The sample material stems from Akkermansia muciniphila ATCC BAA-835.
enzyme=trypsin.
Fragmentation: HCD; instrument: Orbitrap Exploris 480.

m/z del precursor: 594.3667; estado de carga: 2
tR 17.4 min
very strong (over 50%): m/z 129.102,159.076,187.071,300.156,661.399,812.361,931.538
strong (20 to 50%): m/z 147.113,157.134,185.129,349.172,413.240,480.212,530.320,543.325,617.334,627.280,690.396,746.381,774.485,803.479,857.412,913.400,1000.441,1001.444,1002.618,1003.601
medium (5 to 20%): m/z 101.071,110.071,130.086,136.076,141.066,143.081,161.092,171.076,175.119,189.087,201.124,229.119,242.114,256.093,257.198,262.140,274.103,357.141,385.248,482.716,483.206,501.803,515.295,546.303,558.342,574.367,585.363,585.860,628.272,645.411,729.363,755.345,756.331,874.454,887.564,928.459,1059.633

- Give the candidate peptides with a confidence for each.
  KKQLFPAISR
P(correct): 0.99
Other contenders: none in contention

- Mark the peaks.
  y1 at 175.119, y5 at 543.325, y6 at 690.396, y7 at 803.479, y8 at 931.538, y9 at 1059.633, y9++ at 530.320, b2 at 257.198, b5 at 645.411, precursor-H2O++ at 585.363, precursor-NH3++ at 585.860, Q immonium at 101.071
Likely co-fragmented peptide: DASTGQFMSDK/2 at m/z 593.76, with y1 at 147.113, b2 at 187.071, y2 at 262.140, b3 at 274.103, y3 at 349.172, y4 at 480.212, y5 at 627.280, y6 at 755.345, y7 at 812.361, y9 at 1000.441